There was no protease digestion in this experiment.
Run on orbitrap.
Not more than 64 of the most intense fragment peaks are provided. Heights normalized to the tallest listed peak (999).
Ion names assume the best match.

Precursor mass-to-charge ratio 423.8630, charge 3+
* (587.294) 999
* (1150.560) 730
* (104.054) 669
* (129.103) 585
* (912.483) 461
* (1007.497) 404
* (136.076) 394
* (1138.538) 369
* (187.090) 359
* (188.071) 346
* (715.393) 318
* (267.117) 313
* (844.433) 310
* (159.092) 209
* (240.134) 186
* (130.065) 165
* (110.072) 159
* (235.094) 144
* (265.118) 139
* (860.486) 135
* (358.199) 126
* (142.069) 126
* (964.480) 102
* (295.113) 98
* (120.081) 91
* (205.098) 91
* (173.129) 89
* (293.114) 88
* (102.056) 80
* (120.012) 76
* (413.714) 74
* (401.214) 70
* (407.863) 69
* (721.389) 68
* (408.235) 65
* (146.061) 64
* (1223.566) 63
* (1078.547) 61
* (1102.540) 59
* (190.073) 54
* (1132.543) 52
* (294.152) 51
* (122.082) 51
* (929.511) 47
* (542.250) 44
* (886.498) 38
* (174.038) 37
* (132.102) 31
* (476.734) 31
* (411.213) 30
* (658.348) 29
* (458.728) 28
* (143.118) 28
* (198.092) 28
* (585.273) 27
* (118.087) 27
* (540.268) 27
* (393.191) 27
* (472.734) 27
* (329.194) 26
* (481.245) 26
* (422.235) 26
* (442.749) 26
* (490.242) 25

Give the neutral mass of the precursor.
It is 1268.567 Da, since (m/z − 1.00728) × 3 gives that value.

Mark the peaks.
205.098: y1 +W, 490.242: y3 +ER, 587.294: y4 +P, 294.152: y4^2+, 715.393: y5 +K, 358.199: y5^2+, 844.433: y6 +E, 1007.497: y7 +Y, 1138.538: y8 +M, 413.714: y6-H2O^2+, 235.094: a2, 265.118: int(YE-CO), 267.117: int(MY-CO), 293.114: int(YE), 295.113: int(MY), 102.056: immonium E, 104.054: immonium M, 136.076: immonium Y, 159.092: immonium W

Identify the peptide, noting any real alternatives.
MMYEKPERW (99%)

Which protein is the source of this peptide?
Deoxycytidine kinase (DCK, P27707), residues 84 to 92.

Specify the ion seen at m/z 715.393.
The peak at m/z 715.393 comes from y5, that is, the last 5 residues (KPERW), charge 1+.